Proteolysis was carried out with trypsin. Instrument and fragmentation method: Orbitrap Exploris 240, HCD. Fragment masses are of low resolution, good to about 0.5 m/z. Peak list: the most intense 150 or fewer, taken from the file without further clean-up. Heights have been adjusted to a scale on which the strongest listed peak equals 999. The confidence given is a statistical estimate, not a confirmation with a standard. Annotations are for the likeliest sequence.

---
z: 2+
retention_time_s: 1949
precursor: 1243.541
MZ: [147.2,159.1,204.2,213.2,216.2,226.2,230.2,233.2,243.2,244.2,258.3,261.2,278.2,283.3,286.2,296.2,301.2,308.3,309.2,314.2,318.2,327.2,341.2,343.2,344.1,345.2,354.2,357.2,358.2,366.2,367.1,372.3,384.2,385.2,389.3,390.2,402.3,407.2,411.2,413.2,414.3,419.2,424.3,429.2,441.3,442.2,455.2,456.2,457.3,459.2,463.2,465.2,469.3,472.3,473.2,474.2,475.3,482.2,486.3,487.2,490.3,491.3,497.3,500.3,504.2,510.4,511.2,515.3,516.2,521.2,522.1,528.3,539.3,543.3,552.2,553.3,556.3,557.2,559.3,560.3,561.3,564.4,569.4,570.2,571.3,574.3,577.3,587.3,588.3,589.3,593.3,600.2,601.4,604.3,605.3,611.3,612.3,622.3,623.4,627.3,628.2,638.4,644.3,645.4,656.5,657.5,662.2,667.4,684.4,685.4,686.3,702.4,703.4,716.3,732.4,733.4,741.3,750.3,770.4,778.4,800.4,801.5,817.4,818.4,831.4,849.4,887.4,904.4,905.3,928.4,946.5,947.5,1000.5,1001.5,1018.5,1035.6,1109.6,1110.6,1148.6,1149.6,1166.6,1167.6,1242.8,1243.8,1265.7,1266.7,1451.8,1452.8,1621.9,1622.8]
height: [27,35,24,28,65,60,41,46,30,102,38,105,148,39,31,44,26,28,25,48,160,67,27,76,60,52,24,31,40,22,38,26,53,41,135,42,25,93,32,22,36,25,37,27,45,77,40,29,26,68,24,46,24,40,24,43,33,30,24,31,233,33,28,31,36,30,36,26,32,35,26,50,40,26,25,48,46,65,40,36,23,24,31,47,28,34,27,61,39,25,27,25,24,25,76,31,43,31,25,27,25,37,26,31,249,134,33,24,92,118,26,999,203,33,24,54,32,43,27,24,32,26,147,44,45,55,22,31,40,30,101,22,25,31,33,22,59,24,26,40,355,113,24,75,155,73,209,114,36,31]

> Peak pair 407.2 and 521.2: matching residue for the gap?
Observed difference: 114.0. Matching residue: asparagine (N). Residue mass: 114.0.

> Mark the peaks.
y1+: 147.2
imm W: 159.1
y2-H2O+: 243.2
y2-NH3+: 244.2
y2+ or b2-NH3+: 261.2
b2+: 278.2
y3-NH3+: 301.2
y3+: 318.2
y4-NH3+: 372.3
y4+: 389.3
b3+: 407.2
y5-H2O+: 472.3
y5+: 490.3
y5+ iso1: 491.3
b4-NH3+: 504.2
b4+: 521.2
y6-H2O+: 587.3
b5-H2O+: 604.3
b5+: 622.3
b6-NH3+: 662.2
y7-H2O+: 684.4
y7-NH3+: 685.4
y7-NH3+ iso1: 686.3
y7+: 702.4
y7+ iso1: 703.4
b7-H2O+: 732.4
b7-NH3+: 733.4
b7+: 750.3
y8-NH3+: 800.4
y8+: 817.4
y8+ iso1: 818.4
b9-H2O+: 904.4
b9-NH3+: 905.3
y9-H2O+: 928.4
y9+: 946.5
y9+ iso1: 947.5
b10-NH3+: 1018.5
b10+: 1035.6
y10+: 1109.6
y10+ iso1: 1110.6
y11-H2O+: 1148.6
y11+: 1166.6
y11+ iso1: 1167.6
y12+: 1265.7
y12+ iso1: 1266.7
y13+: 1451.8
y13+ iso1: 1452.8
y15+: 1621.9
y15+ iso1: 1622.8

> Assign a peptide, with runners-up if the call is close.
YNENTGADGIWVGYEDPDTAGNK
Posterior probability: 0.99
Competing matches: none

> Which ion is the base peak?
The annotation at m/z 702.4 is y7+, which stands for the last 7 residues (PDTAGNK), charge 1+.